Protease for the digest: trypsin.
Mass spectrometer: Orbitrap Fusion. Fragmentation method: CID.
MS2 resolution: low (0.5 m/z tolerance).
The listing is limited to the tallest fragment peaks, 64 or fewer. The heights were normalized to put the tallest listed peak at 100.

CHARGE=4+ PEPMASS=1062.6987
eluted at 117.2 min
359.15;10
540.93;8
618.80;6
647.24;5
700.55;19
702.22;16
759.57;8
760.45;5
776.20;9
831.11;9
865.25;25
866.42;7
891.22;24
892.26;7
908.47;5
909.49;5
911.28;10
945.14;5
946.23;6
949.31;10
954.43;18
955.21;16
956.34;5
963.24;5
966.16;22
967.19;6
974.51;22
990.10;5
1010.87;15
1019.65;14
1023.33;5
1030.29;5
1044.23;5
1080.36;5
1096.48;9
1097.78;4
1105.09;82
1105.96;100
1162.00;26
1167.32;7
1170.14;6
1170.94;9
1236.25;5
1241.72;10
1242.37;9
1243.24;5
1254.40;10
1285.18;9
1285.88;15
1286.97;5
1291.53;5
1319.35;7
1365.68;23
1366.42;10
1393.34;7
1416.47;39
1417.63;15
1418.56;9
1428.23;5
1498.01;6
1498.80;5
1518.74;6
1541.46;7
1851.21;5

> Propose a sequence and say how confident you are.
(+229.16)-AQC(+57.02)IYTGGSSYTC(+57.02)SC(+57.02)LPGFSGDGQAC(+57.02)QDVDEC(+57.02)QPSR
ID confidence: very strong

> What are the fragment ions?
{"y_3": 359.15, "y_5": 647.24, "b_4": 702.22, "y_6": 776.20, "b_5": 865.25, "b_5 isotope": 866.42, "y_7": 891.22, "y_7 isotope": 892.26, "y_16^2": 911.28, "b_6-17": 949.31, "b_6": 966.16, "b_6 isotope": 967.19, "y_8": 990.10, "b_7": 1023.33, "b_8": 1080.36, "y_9 or y_20^2": 1105.09, "y_21^2": 1162.00, "b_9": 1167.32, "b_19^2": 1170.94, "y_22^2": 1241.72, "b_10": 1254.40, "y_23^2": 1285.88, "b_23-18^2": 1319.35, "y_24^2": 1365.68, "y_11": 1393.34, "y_25^2": 1416.47, "b_25^2": 1428.23, "b_12": 1518.74}